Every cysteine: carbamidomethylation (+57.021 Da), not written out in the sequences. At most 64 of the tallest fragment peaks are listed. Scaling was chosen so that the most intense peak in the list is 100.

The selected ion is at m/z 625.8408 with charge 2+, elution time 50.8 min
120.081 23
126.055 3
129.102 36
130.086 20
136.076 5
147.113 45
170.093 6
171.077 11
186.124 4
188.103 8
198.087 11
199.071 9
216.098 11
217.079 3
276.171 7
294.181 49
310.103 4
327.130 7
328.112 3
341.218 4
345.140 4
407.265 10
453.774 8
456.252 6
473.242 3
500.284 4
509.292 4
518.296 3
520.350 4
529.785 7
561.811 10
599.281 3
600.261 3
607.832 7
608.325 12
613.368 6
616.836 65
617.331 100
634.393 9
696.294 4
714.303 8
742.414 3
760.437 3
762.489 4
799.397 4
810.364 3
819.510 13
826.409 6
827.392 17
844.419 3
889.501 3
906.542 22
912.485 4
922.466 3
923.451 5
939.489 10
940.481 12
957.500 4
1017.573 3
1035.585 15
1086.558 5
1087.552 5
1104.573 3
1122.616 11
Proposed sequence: QSESGKNLLFK
Confidence in the match: confident, 99%
Mods: none | Formula: C55H91N15O18 | Calculated monoisotopic mass: 1249.6667 Da | Intensity explained: 85% | Neutral mass: 1249.667 Da | Termini: one end was not made by the enzyme | Order not fixed by the main ion series: none
Assigned peaks: 120.081 imm F, 129.102 y1-H2O, 130.086 y1-NH3, 147.113 y1, 186.124 internal GK, 188.103 a2, 198.087 b2-H2O, 199.071 b2-NH3, 216.098 b2, 276.171 y2-H2O, 294.181 y2, 327.130 b3-H2O, 328.112 b3-NH3, 341.218 internal NLL, 345.140 b3, 407.265 y3, 453.774 y8++, 509.292 y9-H2O++, 518.296 y9++, 520.350 y4, 561.811 y10++, 599.281 b6-H2O, 600.261 b6-NH3, 616.836 precursor-H2O++, 617.331 precursor-NH3++, 634.393 y5, 714.303 b7-NH3, 762.489 y6, 819.510 y7, 826.409 b8-H2O, 827.392 b8-NH3, 844.419 b8, 906.542 y8, 939.489 b9-H2O, 940.481 b9-NH3, 957.500 b9, 1017.573 y9-H2O, 1035.585 y9, 1086.558 b10-H2O, 1087.552 b10-NH3, 1104.573 b10, 1122.616 y10

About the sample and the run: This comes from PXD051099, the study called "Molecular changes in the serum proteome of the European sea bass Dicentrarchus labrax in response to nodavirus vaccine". Sample species: Dicentrarchus labrax. Recorded for this sample: material: blood serum. Protease: trypsin. Instrument: Orbitrap Exploris 480.